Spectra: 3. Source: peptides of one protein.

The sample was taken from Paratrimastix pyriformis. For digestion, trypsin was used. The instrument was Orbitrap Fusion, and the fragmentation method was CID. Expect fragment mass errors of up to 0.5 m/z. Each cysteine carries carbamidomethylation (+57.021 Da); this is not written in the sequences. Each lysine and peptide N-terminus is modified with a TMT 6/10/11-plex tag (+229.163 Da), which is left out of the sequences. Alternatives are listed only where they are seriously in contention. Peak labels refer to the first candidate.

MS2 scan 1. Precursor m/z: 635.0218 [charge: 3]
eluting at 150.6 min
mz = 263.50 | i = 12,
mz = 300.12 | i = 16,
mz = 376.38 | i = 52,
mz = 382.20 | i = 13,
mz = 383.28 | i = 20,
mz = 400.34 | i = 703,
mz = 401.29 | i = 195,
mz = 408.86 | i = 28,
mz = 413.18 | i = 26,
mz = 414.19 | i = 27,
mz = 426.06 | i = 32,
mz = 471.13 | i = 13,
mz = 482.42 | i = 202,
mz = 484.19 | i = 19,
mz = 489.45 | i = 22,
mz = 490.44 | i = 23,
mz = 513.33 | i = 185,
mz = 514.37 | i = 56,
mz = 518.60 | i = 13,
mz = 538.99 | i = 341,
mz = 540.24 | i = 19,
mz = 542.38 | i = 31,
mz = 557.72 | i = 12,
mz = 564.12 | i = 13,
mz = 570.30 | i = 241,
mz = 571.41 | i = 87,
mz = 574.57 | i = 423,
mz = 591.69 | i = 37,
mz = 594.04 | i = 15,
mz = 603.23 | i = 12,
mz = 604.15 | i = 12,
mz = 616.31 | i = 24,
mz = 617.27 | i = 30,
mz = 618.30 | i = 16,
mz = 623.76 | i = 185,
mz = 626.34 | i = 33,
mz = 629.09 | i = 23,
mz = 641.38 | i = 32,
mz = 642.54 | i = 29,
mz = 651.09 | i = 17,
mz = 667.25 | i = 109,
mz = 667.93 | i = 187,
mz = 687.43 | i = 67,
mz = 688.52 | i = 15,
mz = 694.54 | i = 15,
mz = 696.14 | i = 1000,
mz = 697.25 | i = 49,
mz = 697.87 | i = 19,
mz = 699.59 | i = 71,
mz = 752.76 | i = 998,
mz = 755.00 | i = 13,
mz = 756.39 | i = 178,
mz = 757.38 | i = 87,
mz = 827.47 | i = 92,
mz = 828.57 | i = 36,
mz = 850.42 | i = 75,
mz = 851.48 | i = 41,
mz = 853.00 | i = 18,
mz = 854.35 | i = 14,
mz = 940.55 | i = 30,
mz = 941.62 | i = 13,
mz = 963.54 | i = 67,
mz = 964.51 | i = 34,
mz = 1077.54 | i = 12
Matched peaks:
mz,ion
383.28,y3-NH3
400.34,y3
401.29,y3+i
414.19,y8^2
482.42,b7^2
513.33,y4
514.37,y4+i
538.99,b8^2
570.30,y5
571.41,y5+i
574.57,b9^2
616.31,b4
641.38,y6
667.25,b11^2
687.43,b5
688.52,b5+i
696.14,b12^2
752.76,b13^2
756.39,y7
757.38,y7+i
827.47,y8
828.57,y8+i
850.42,b6
851.48,b6+i
940.55,y9
941.62,y9+i
963.54,b7
964.51,b7+i
Assignment: ADSLAYLLADAGLPQR (confidence 99%)

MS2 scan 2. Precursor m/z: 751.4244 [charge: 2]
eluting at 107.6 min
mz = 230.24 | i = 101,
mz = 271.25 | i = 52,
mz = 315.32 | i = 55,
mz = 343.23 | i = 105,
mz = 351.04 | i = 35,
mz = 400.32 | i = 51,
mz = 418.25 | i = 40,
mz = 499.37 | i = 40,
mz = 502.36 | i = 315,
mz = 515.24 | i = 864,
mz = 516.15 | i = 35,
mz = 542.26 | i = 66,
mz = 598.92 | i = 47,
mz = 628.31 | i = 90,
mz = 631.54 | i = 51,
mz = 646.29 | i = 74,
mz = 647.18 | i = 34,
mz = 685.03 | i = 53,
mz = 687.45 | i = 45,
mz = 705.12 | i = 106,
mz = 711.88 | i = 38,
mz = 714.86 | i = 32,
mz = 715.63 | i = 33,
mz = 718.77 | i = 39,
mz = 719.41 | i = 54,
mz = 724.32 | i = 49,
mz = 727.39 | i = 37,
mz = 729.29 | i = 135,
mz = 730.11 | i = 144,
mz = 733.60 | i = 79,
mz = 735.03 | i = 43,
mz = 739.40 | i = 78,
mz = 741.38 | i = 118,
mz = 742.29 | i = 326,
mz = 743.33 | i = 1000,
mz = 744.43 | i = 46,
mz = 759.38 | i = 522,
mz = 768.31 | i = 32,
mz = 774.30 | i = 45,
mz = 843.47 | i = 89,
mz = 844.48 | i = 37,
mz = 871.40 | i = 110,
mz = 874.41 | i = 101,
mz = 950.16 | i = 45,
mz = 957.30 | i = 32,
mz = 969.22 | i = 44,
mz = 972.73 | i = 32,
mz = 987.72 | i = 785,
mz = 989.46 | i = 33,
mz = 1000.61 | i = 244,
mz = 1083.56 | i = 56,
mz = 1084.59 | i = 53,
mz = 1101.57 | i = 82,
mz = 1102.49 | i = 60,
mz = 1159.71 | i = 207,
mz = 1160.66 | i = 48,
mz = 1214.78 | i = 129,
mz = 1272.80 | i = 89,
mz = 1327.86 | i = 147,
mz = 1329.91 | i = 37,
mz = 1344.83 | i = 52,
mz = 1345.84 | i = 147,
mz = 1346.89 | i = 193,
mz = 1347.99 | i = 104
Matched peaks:
mz,ion
271.25,y2-NH3
315.32,a1
343.23,b1
400.32,b2
502.36,y4
515.24,b3
516.15,b3+i
628.31,b4
631.54,y5
741.38,y6-H2O
742.29,p-H2O^2
743.33,b5
744.43,b5+i
759.38,y6
843.47,a6
871.40,b6
874.41,y7
987.72,y8
1000.61,b7
1083.56,b8-H2O
1101.57,b8
1159.71,y10
1160.66,y10+i
1214.78,b9
1327.86,b10
Assignment: LGDIDQETLIR (confidence 99%)

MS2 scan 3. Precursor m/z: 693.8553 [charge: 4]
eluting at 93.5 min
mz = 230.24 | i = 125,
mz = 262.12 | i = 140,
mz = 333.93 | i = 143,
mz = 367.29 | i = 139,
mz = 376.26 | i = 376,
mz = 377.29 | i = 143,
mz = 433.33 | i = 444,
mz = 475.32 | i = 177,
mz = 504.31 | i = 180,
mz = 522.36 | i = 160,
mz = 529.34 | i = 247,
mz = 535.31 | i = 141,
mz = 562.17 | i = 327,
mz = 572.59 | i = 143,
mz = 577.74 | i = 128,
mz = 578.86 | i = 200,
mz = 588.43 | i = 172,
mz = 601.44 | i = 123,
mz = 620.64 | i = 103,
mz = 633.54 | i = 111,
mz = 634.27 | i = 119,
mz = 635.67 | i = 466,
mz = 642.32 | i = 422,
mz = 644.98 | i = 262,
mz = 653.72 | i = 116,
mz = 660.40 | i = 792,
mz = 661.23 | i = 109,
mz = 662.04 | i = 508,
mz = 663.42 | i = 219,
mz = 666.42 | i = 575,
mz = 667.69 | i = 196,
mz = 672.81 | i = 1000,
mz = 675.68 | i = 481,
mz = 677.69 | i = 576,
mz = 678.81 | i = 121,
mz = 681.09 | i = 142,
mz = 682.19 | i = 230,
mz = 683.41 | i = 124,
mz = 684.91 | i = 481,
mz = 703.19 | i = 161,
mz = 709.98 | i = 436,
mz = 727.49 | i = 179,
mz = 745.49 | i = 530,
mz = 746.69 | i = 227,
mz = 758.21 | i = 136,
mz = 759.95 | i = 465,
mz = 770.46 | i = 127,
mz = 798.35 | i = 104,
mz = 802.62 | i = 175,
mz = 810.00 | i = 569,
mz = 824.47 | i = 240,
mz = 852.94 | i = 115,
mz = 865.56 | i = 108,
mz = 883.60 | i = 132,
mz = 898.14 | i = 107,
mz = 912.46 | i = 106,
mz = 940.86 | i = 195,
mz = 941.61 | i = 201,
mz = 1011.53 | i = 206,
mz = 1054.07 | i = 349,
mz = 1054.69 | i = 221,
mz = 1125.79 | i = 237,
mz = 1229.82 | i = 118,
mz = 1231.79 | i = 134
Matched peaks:
mz,ion
333.93,b4^2
367.29,b1
504.31,b7^2
522.36,y9^2
535.31,b3
577.74,b8^2
578.86,y10^2
642.32,b9^2
660.40,y11^2
666.42,b4
677.69,b10^2
703.19,y18^3
709.98,y12^2
727.49,b11^2
745.49,y13^2
810.00,y14^2
865.56,b13^2
883.60,y15^2
940.86,y16^2
1054.07,y18^2
Assignment: HPAMPEDFEAVYLPTTNRPTTR (confidence 99%)

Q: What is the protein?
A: F-box domain-containing protein (PAPYR_1809, A0ABQ8UY73).